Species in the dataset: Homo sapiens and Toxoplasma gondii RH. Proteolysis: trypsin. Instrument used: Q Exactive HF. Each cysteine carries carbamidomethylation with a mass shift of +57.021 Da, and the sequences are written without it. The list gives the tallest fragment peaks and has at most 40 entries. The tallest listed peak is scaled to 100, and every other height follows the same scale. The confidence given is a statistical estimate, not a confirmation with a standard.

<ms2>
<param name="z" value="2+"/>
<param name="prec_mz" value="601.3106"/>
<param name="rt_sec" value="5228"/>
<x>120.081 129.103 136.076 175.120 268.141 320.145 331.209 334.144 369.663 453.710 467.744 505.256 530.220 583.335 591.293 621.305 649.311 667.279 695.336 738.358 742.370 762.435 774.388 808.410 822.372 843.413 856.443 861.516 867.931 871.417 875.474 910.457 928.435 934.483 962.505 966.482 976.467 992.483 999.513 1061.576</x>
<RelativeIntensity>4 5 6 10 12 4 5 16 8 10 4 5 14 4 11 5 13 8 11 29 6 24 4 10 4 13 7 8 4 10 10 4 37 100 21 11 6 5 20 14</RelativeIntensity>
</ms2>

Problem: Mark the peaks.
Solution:
| m/z | ion |
|---|---|
| 120.081 | immonium F |
| 175.120 | y1 |
| 268.141 | b2 |
| 331.209 | y3 |
| 467.744 | y8²⁺ |
| 505.256 | b9-H2O²⁺ |
| 591.293 | y5 |
| 738.358 | y6 |
| 742.370 | b6 |
| 843.413 | a7 |
| 871.417 | b7 |
| 928.435 | b8 |
| 934.483 | y8 |

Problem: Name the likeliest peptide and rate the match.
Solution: [-17.0265]-QRPVFMEGVR 99%
Likely interfering peptide: RDEEHAVSIINSLCR, 3+, precursor 600.30. Ions: b4 530.220, y5 649.311, b5 667.279, y7 875.474, y8 962.505, y9 1061.576